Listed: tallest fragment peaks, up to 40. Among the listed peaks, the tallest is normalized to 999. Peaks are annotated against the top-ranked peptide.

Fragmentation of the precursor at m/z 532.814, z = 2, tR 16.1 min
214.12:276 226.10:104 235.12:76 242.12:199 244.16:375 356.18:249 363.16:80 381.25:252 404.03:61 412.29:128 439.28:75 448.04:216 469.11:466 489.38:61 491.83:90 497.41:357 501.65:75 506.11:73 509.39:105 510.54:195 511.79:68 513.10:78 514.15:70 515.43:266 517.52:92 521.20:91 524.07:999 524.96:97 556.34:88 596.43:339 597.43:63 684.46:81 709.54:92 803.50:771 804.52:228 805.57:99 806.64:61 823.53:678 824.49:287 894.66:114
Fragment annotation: 244.16 y2 +PK, 381.25 y3 +H, 509.39 y4 +K, 596.43 y5 +S, 709.54 y6 +L, 823.53 y7 +N, 412.29 y7++, 894.66 y8 +A, 448.04 y8++, 242.12 b2 +(+57.02)-LA, 356.18 b3 +N, 556.34 b5 +LS, 684.46 b6 +K, 226.10 y2-H2O, 363.16 y3-H2O, 803.50 b7-H2O, 214.12 a2, 524.07 precursor-H2O++, 597.43 y5 isotope, 804.52 b7-H2O isotope, 824.49 y7 isotope
Putative peptide: (+57.02)-LANLSKHPK (0.90)
Modified residues: carbamidomethylation on the N-terminus
Chemical formula: C47H81N15O13
Calculated monoisotopic mass: 1063.6138 Da
Explained intensity: 70%
Bond coverage: 7 of 8
From protein: Creatine kinase M-type (Ckm, P07310)
Position in protein: 299-307

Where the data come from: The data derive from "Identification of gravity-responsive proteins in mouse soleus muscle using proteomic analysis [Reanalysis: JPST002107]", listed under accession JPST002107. The sample is from Mus musculus. Sample conditions: strain: C57BL/6J; material: soleus muscle; treatment: hypergravity. The digestion used trypsin. Acquisition was done on LTQ Orbitrap Elite. Fragment masses are of low resolution, good to about 0.5 m/z.